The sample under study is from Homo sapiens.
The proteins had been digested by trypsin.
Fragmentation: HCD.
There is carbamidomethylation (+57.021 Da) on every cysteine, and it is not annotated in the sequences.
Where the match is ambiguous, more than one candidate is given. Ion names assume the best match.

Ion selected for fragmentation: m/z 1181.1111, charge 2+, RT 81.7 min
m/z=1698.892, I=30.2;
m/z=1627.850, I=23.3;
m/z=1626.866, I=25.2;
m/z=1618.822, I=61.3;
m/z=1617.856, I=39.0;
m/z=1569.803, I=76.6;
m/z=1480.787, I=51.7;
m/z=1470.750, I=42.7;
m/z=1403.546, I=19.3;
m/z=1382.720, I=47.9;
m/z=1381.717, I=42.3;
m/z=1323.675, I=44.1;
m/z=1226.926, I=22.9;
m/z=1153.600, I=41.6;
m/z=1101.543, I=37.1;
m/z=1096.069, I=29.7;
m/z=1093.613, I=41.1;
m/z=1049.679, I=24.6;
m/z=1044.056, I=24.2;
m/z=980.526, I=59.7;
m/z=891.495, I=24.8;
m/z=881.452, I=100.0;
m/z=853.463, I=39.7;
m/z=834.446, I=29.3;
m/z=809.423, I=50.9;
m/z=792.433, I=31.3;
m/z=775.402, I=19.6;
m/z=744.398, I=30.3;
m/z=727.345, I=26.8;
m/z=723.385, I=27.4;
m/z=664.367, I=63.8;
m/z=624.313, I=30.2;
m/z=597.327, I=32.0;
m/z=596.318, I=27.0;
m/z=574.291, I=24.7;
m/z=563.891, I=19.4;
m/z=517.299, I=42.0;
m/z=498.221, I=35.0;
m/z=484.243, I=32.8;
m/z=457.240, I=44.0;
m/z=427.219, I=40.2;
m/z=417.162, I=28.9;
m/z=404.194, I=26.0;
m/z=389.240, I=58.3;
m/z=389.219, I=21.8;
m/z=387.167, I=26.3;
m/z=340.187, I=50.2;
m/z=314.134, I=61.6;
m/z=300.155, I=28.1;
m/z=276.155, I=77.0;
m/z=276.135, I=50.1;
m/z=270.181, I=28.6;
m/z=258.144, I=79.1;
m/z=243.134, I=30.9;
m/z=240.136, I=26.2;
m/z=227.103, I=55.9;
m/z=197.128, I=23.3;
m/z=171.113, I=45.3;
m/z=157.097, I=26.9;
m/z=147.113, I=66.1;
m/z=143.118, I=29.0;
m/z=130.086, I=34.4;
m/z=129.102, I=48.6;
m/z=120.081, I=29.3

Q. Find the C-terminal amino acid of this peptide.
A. Lysine [K].

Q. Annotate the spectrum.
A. 147.11: y1; 276.16: y2; 389.24: y3; 517.30: y4; 664.37: y5; 792.43: y6; 891.50: y7; 1153.60: y9; 1381.72: y11; 1480.79: y12; 1617.86: y13; 809.42: y13++; 1096.07: y18++; 171.11: b2; 258.14: b3; 484.24: b5; 597.33: b6; 744.40: b7; 881.45: b8; 980.53: b9; 1093.61: b10; 1323.68: b12; 1470.75: b13; 1569.80: b14; 129.10: y1-H2O; 130.09: y1-NH3; 775.40: y6-NH3; 240.14: b3-H2O; 143.12: a2; 853.46: a8; 227.10: int PE; 243.13: int EL; 276.14: int QF; 314.13: int SPE; 340.19: int PEL; 389.22: int FQL; 404.19: int QFQ; 427.22: int SPEL; 624.31: int PELFH; 723.39: int PELFHV; 120.08: Imm-F; 1382.72: y11 isotope

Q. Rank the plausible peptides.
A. AVSPELFHVIDDFVQFQLEK [99%]

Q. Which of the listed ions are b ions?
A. b2, b3, b5, b6, b7, b8, b9, b10, b12, b13 and b14.